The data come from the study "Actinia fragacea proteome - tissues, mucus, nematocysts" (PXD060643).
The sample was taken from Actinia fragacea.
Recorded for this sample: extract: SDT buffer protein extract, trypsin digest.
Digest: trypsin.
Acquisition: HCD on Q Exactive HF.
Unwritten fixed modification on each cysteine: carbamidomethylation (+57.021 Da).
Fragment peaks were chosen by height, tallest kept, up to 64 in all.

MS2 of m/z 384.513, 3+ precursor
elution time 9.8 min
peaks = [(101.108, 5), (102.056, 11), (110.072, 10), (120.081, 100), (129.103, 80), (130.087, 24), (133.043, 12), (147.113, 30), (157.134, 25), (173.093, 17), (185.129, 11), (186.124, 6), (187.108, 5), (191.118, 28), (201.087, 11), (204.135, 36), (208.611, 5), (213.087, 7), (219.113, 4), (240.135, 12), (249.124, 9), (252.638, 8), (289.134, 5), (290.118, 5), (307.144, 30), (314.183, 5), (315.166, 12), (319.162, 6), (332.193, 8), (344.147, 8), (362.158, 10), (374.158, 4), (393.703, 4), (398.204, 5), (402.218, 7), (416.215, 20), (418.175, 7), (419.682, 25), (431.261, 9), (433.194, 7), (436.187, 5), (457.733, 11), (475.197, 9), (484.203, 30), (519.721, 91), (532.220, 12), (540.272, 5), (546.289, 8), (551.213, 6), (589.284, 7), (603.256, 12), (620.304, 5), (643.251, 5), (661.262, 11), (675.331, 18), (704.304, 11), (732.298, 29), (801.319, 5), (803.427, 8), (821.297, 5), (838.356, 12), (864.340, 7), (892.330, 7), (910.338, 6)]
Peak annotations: imm(K) at 101.11 | imm(E) at 102.06 | y1-18 at 129.10 | y1-17 at 130.09 | imm(C(cam)) at 133.04 | y1 at 147.11 | a2 at 157.13 | b2 at 185.13 | y2-18 at 289.13 | y2-17 at 290.12 | y2 at 307.14 | y3-18 at 418.18 | y6^2 at 419.68 | y3 at 436.19 | y7-18^2 at 475.20 | y7^2 at 484.20 | y8^2 at 519.72 | internal EMRD at 532.22 | y4 at 551.21 | y6 at 838.36
Interpretation: LAEMRDECK
Estimated probability: 0.99
Backbone bonds with an ion: 7 of 8; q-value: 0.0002; Precursor neutral mass: 1150.517 Da